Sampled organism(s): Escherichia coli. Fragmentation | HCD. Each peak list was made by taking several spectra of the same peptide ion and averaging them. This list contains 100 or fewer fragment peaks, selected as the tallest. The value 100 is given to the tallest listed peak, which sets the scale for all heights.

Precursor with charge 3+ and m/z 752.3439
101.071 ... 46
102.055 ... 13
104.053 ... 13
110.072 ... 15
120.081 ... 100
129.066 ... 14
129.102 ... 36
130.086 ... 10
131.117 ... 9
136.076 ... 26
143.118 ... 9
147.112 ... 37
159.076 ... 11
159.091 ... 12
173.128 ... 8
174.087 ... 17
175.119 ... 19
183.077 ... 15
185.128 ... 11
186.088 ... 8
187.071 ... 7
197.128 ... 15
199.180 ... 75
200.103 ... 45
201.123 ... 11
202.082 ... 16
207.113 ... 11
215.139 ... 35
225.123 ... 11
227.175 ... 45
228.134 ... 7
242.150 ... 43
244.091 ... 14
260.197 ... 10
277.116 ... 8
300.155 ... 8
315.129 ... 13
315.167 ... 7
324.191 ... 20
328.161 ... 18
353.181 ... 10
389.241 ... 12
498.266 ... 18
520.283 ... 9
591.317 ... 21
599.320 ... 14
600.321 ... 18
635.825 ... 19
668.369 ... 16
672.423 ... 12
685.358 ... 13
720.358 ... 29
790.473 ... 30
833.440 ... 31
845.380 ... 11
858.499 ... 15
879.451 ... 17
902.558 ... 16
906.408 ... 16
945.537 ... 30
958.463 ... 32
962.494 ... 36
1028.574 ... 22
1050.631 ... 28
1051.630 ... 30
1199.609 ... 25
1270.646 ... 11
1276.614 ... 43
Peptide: NSIEN(+0.98)HFDTSFELEAMLEK
Assignment confidence: near certain, 98%
PTMs: deamidation on N5
Elemental formula: C98H147N23O36S
Monoisotopic mass: 2254.0100 Da
Protein's organism: Escherichia coli
Order not shown by the fragments: N1-S2, N5-F11, L17-E18
Peak annotations: immonium E at 102.055; immonium M at 104.053; immonium H at 110.072; immonium F at 120.081; y1-H2O at 129.102; y1-NH3 at 130.086; y1 at 147.112; a2 at 174.087; b2 at 202.082; b3 at 315.167; y3 at 389.241; y4 at 520.283; y5 at 591.317; y6 at 720.358; y7 at 833.440; y15 2+ at 906.408; y8 at 962.494